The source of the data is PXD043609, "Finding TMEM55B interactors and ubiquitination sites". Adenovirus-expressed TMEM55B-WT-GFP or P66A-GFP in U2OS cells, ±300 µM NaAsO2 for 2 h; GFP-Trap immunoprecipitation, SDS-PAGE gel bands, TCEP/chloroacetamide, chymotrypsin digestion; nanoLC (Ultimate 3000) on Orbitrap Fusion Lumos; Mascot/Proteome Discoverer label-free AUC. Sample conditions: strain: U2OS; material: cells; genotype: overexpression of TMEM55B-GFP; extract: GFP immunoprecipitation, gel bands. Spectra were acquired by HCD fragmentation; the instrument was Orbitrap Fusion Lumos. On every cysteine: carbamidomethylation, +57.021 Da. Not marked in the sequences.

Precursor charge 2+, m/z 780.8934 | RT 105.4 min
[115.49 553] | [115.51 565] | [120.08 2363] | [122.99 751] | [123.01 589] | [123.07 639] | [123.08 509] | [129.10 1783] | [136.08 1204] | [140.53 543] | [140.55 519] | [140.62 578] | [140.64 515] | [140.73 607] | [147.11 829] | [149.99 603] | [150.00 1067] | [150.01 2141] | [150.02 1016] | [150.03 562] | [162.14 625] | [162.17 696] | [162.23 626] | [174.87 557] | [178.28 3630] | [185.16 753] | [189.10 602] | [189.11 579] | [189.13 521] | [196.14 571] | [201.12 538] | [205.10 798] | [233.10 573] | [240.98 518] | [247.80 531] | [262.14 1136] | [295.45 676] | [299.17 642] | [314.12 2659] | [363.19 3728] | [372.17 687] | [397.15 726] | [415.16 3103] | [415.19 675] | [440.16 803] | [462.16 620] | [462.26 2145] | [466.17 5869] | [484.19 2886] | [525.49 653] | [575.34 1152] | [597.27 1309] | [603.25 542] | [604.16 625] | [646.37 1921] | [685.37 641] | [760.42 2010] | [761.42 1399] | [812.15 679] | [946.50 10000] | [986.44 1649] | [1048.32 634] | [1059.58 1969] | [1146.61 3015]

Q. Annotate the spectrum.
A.
mz,ion
147.11,y1
262.14,y2
363.19,y3
462.26,y4
575.34,y5
646.37,y6
760.42,y7
946.50,y8
1059.58,y9
1146.61,y10
314.12,b3
415.16,b4
986.44,b9
129.10,y1-H2O
397.15,b4-H2O
484.19,b5-H2O
597.27,b6-H2O
201.12,internal-SI
205.10,internal-MT-CO
233.10,internal-MT
299.17,internal-NAL
372.17,internal-WNA

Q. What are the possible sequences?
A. [Gln->pyro-Glu]-QAMTSIWNALVTDK
Probability: 0.99